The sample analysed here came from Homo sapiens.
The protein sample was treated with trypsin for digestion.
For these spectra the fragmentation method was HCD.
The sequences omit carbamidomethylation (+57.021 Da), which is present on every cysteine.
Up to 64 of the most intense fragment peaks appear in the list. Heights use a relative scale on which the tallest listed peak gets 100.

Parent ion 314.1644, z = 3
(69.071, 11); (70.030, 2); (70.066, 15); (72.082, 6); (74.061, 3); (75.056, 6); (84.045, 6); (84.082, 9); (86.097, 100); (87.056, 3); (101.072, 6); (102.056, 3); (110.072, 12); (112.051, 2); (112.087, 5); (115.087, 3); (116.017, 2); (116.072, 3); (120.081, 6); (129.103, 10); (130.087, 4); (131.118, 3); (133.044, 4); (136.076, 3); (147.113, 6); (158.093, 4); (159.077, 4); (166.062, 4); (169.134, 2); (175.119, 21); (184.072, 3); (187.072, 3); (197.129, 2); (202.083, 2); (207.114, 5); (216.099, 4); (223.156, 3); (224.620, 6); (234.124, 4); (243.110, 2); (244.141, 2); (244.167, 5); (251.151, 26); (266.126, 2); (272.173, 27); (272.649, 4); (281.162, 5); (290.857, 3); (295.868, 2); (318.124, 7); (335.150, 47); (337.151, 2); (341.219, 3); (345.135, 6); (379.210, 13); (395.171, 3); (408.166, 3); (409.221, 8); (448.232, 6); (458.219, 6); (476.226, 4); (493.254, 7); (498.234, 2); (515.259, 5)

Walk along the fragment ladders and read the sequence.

The 3+ precursor at m/z 314.1644 corresponds to a neutral mass of 939.471 Da.

With water plus a proton (19.018) as the starting point, the y ladder from the C-terminus reads:
y1 175.119: +156.101 = R
y2 335.150: +160.031 = C(+57.02)
y3 448.232: +113.082 = L/I
From: last y ion; to: whole peptide (MH+); difference: 492.25 = an unassigned stretch

Series: b; read from: N-terminus; start: a proton (1.007):
b2 251.151: +250.144 = a gap, perhaps H + L/I
b3 379.210: +128.059 = Q
b4 493.254: +114.044 = N
Mass difference, last b ion to MH+ minus H2O: 429.21 = an unassigned stretch

What the steps support is [250.144 Da]QNLCR; they leave the rest open. L = Leu or Ile.

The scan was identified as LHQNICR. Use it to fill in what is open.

LH weighs 250.143, for the gap of 250.144.
Calculated mass 939.471 Da; observed 939.471 Da.

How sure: high
Fragment matches: [(175.119, "y1"), (335.150, "y2"), (448.232, "y3"), (224.620, "y3(2+)"), (251.151, "b2"), (379.210, "b3"), (493.254, "b4"), (158.093, "y1-NH3"), (318.124, "y2-NH3"), (476.226, "b4-NH3"), (223.156, "a2"), (243.110, "int(QN)"), (266.126, "int(HQ)"), (84.045, "immonium Q-NH3"), (86.097, "immonium L/I"), (87.056, "immonium N"), (101.072, "immonium Q"), (110.072, "immonium H"), (112.087, "immonium R-NH3"), (133.044, "immonium C(cam)")]